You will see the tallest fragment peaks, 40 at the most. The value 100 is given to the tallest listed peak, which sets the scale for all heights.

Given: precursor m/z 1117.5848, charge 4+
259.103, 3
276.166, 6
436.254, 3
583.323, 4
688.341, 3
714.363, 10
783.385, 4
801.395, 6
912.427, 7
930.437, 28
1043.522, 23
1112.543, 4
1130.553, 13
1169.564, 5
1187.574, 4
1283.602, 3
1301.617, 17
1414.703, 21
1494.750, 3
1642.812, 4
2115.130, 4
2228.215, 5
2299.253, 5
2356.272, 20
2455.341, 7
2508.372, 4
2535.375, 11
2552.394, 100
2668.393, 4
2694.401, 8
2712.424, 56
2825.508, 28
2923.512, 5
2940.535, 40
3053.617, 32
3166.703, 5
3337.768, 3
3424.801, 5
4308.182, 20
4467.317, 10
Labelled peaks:
* 259.103 = internal-SGN
* 276.166 = y2
* 436.254 = b1
* 583.323 = b2
* 688.341 = y5
* 714.363 = b3
* 783.385 = b4-H2O
* 801.395 = b4
* 912.427 = b5-H2O
* 930.437 = b5
* 1043.522 = b6
* 1112.543 = b7-H2O
* 1130.553 = b7
* 1169.564 = b8-H2O
* 1187.574 = b8
* 1283.602 = b9-H2O
* 1301.617 = b9
* 1414.703 = b10
* 1494.750 = y12
* 1642.812 = b12
* 2115.130 = y15
* 2228.215 = y16
* 2299.253 = y17
* 2356.272 = y18
* 2455.341 = y19
* 2535.375 = y20-NH3
* 2552.394 = y20
* 2694.401 = y21-H2O
* 2712.424 = y21
* 2825.508 = y22
* 2923.512 = y23-NH3
* 2940.535 = y23
* 3053.617 = y24
* 3166.703 = y25
* 3337.768 = y27
* 3424.801 = y28
* 4467.317 = prec
Match: [TMTpro]-MFMSELSGNIIDIC[Carbamidomethyl]PVGALTSK[TMTpro]PYAFTARPWETR (99%)
Precursor mass error: +0.3 ppm | Intensity explained: 95% | Bonds covered: 22 of 33 | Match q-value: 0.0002 | From protein: NADH-ubiquinone oxidoreductase 75 kDa subunit, mitochondrial (Ndufs1, Q66HF1) | Position in protein: 213-246 | Protein's organism: Rattus norvegicus | Precursor neutral mass: 4466.310 Da

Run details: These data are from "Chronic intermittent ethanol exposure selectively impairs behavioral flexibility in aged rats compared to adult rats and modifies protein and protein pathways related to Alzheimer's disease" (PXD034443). Organism of origin: Rattus norvegicus. Peptides were generated by digestion with trypsin. Acquisition was done on Q Exactive HF.